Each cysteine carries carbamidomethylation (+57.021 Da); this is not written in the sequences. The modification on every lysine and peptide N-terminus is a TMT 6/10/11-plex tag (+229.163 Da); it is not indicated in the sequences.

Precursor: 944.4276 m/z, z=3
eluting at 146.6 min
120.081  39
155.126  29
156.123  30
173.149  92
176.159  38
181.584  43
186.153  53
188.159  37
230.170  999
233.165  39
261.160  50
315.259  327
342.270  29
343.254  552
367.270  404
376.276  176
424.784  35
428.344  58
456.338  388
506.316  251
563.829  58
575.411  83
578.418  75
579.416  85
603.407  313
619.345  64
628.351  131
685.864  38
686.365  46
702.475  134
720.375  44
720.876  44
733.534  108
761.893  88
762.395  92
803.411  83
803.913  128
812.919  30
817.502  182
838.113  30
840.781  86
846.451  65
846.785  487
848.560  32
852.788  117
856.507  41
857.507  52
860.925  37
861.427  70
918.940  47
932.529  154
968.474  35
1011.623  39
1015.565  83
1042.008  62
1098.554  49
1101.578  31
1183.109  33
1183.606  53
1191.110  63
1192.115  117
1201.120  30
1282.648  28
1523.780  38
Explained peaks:
376.28 → y1 +K
733.53 → y2 +K
367.27 → y2(2+)
848.56 → y3 +D
424.78 → y3(2+)
1011.62 → y4 +Y
506.32 → y4(2+)
563.83 → y5(2+) +D
628.35 → y6(2+) +E
685.86 → y7(2+) +D
343.25 → b1 +I
456.34 → b2 +I
603.41 → b3 +F
702.48 → b4 +V
817.50 → b5 +D
932.53 → b6 +D
619.35 → y6-18(2+)
720.38 → y8-98(2+)
1015.57 → b7-98
315.26 → a1
428.34 → a2
575.41 → a3
233.17 → IF-28 internal
261.16 → IF internal
120.08 → immonium F
230.17 → cleaved tag
686.37 → y7(2+) 13C
720.88 → y8-98(2+) 13C
Rank 1: IIFVDDT[Phospho]T[Phospho]S[Phospho]DEDYDKK
How sure: 0.99
Chemical formula: C107[13C]12H189N21[15N]3O48P3
Theoretical neutral mass: 2830.2613 Da
From protein: CTP synthase (PF3D7_1410200, Q8ILZ3)
Residues: 401-416
Protein's organism: Plasmodium falciparum
Observed mass: 2830.261 Da

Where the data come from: Sample from Plasmodium falciparum 3D7. Saponin-lysed schizont pellets, urea lysis, LysC/trypsin digestion, TMT10plex labelling and pooling, SMOAC (TiO2 then Fe-NTA) phosphopeptide enrichment, basic reversed-phase fractionation; Orbitrap Eclipse with HCD MS2 or SPS-MS3 acquisition. Cleaved with trypsin. Instrument: Orbitrap Eclipse (fragmentation by HCD).